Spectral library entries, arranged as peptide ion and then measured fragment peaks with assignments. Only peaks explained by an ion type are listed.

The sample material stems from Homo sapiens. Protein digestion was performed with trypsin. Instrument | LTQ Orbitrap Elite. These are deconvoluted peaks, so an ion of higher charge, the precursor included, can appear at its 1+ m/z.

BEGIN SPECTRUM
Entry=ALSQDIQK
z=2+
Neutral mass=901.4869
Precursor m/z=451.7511
│ m/z │ I(rel) │ annotation │
│ 129.102 │ 8 │ y1-H2O │
│ 130.086 │ 6 │ y1-NH3 │
│ 147.113 │ 9 │ y1 │
│ 157.134 │ 87 │ a2 │
│ 173.129 │ 4 │ internal LS-CO │
│ 185.128 │ 20 │ b2 │
│ 201.124 │ 5 │ internal LS │
│ 216.098 │ 5 │ internal SQ │
│ 229.119 │ 2 │ internal DI │
│ 242.151 │ 3 │ internal IQ │
│ 244.094 │ 2 │ internal QD │
│ 257.161 │ 4 │ y2-H2O │
│ 258.146 │ 8 │ y2-NH3 │
│ 275.171 │ 9 │ y2 │
│ 331.124 │ 12 │ internal SQD │
│ 351.180 │ 2 │ y6-NH3 2+ │
│ 357.180 │ 3 │ internal QDI │
│ 388.257 │ 6 │ y3 │
│ 407.226 │ 4 │ y7-H2O 2+ │
│ 444.210 │ 6 │ internal LSQD │
│ 503.280 │ 9 │ y4 │
│ 631.342 │ 7 │ y5 │
│ 700.359 │ 2 │ y6-H2O │
│ 718.373 │ 100 │ y6 │
│ 831.458 │ 3 │ y7 │
END SPECTRUM
P(correct): 99%

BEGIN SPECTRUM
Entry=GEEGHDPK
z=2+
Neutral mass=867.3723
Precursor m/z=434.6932
│ m/z │ I(rel) │ annotation │
│ 110.071 │ 25 │ imm. H │
│ 129.102 │ 37 │ y1-H2O │
│ 130.087 │ 7 │ y1-NH3 │
│ 147.113 │ 19 │ y1 │
│ 159.076 │ 14 │ a2 │
│ 187.071 │ 12 │ b2 │
│ 226.155 │ 14 │ y2-H2O │
│ 244.166 │ 100 │ y2 │
│ 310.115 │ 10 │ internal GHD │
│ 439.156 │ 23 │ internal EGHD │
│ 482.199 │ 4 │ a5 │
│ 510.197 │ 6 │ b5 │
│ 607.212 │ 8 │ b6-H2O │
│ 625.220 │ 97 │ b6 │
│ 682.310 │ 13 │ y6 │
END SPECTRUM
P(correct): 95%

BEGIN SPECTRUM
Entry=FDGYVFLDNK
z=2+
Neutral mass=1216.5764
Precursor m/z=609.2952
│ m/z │ I(rel) │ annotation │
│ 120.081 │ 100 │ imm. F │
│ 129.102 │ 9 │ y1-H2O │
│ 136.076 │ 14 │ imm. Y │
│ 235.108 │ 27 │ a2 │
│ 244.132 │ 4 │ y2-NH3 │
│ 261.158 │ 21 │ y2 │
│ 263.103 │ 23 │ b2 │
│ 320.125 │ 15 │ b3 │
│ 336.117 │ 5 │ internal DGY │
│ 376.181 │ 18 │ y3 │
│ 455.196 │ 13 │ a4 │
│ 483.191 │ 4 │ b4 │
│ 489.269 │ 12 │ y4 │
│ 582.252 │ 6 │ b5 │
│ 636.338 │ 43 │ y5 │
│ 735.402 │ 37 │ y6 │
│ 898.466 │ 9 │ y7 │
│ 955.488 │ 37 │ y8 │
│ 1070.522 │ 9 │ y9 │
END SPECTRUM
P(correct): 99%